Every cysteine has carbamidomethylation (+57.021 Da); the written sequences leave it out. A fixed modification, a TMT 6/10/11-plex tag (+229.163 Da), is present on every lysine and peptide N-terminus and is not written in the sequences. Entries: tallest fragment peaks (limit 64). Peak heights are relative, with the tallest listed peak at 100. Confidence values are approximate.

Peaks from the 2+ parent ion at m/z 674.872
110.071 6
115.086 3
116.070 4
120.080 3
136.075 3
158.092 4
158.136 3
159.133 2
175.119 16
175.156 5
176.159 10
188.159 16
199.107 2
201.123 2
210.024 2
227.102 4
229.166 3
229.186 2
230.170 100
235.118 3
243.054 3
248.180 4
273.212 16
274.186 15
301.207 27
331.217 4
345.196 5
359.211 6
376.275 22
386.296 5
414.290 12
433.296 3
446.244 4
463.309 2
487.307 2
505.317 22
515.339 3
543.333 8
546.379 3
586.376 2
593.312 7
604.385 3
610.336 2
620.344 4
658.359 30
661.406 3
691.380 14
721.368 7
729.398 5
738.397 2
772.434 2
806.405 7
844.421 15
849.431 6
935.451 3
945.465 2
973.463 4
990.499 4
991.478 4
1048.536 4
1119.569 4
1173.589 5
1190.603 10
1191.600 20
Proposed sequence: ALEDADEK (99%)
Monoisotopic mass: 1347.7288 Da
Backbone bonds with an ion: 7 of 7
Precursor neutral mass: 1347.729 Da
Order not fixed by the main ion series: none
Fragment annotation:
110.071 6 unknown
115.086 3 unknown
116.070 4 unknown
120.080 3 unknown
136.075 3 unknown
158.092 4 unknown
158.136 3 unknown
159.133 2 unknown
175.119 16 unknown
175.156 5 unknown
176.159 10 unknown
188.159 16 unknown
199.107 2 unknown
201.123 2 unknown
210.024 2 unknown
227.102 4 unknown
229.166 3 unknown
229.186 2 unknown
230.170 100 intact tag
235.118 3 unknown
243.054 3 unknown
248.180 4 unknown
273.212 16 a1+
274.186 15 unknown
301.207 27 b1+
331.217 4 unknown
345.196 5 unknown
359.211 6 unknown
376.275 22 y1+
386.296 5 a2+
414.290 12 b2+
433.296 3 unknown
446.244 4 unknown
463.309 2 unknown
487.307 2 y2-H2O+
505.317 22 y2+
515.339 3 a3+
543.333 8 b3+
546.379 3 unknown
586.376 2 unknown
593.312 7 unknown
604.385 3 unknown
610.336 2 unknown
620.344 4 y3+
658.359 30 b4+
661.406 3 unknown
691.380 14 y4+
721.368 7 unknown
729.398 5 b5+
738.397 2 unknown
772.434 2 unknown
806.405 7 y5+
844.421 15 b6+
849.431 6 unknown
935.451 3 y6+
945.465 2 a7+
973.463 4 b7+
990.499 4 unknown
991.478 4 unknown
1048.536 4 y7+
1119.569 4 unknown
1173.589 5 unknown
1190.603 10 unknown
1191.600 20 unknown

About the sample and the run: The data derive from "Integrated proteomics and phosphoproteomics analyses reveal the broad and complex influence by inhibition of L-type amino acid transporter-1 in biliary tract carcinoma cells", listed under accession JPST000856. Sample species: Homo sapiens. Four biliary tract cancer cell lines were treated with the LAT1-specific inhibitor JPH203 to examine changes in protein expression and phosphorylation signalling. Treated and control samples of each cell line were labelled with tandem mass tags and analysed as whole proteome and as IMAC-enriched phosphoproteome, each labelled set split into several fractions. Recorded for this sample: strain: KKU-213; material: biliary tract cancer cells; extract: whole proteome. Proteolysis was carried out with trypsin. What were the spectra measured on? Q Exactive.